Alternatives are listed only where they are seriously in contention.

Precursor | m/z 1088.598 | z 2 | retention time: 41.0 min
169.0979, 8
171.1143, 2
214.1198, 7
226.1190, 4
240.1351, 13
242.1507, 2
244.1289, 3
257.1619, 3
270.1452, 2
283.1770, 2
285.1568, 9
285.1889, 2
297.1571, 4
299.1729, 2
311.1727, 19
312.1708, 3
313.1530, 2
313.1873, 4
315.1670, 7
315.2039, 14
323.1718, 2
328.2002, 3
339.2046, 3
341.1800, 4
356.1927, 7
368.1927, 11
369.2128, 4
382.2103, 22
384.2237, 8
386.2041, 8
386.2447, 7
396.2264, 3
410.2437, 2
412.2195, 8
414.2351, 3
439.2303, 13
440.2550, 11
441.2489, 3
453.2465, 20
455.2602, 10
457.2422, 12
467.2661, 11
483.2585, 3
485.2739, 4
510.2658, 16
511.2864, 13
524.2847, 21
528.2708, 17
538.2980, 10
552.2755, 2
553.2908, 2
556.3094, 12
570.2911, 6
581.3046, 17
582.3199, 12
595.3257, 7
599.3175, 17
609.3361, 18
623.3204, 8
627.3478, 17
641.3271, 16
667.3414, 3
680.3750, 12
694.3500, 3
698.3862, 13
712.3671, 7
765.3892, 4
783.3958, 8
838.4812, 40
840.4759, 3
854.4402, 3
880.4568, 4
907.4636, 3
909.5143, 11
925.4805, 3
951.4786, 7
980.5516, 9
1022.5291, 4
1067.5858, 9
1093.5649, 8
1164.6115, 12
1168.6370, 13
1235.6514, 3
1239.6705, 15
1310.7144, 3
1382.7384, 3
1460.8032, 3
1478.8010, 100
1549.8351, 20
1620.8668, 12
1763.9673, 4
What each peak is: 169.0979 int. AP, 171.1143 int. VA, 214.1198 int. AAA, 226.1190 b3-H2O, 240.1351 int. AAP, 242.1507 int. VAA, 244.1289 b3, 285.1568 int. AAAA, 311.1727 int. AAAP, 313.1873 int. VAAA, 315.1670 int. GSVA, 315.2039 y3, 369.2128 y4-NH3, 382.2103 int. PAAAA, 386.2447 y4, 396.2264 b5-H2O, 412.2195 int. PAAAT, 414.2351 b5, 440.2550 y5-NH3, 453.2465 int. PAAAAA, 467.2661 b6-H2O, 485.2739 b6, 511.2864 y6-NH3, 538.2980 b7-H2O, 556.3094 b7, 582.3199 y7-NH3, 609.3361 b8-H2O, 627.3478 b8, 680.3750 b9-H2O, 698.3862 b9, 838.4812 y10, 909.5143 y11, 980.5516 y12, 1067.5858 y13, 1168.6370 y14, 1239.6705 y15, 1310.7144 y16, 1460.8032 y18-H2O, 1478.8010 y18, 1549.8351 y19, 1620.8668 y20
Putative peptide: VGSVAAAAAPAAATSAAPAAAAAAPAK - high, 90%; else VGSAVAAAAPAAATSAAPAAAAAAPAK - very low, 5%
The order of two neighbouring residues is in doubt.
Bonds covered: 15 of 26; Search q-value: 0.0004; Source protein: Large ribosomal subunit protein P2 (rplp2, P22683); Organism: Dictyostelium discoideum; Neutral mass: 2175.181 Da; Residues whose order the peaks leave open: V1-S3, V4-A5, P10-A11, P18-A23, P25-K27

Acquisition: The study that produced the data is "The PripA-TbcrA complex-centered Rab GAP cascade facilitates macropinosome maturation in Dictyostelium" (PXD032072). The biological material was derived from Dictyostelium discoideum. The protease used was trypsin. Instrument = Q Exactive; fragmentation = HCD.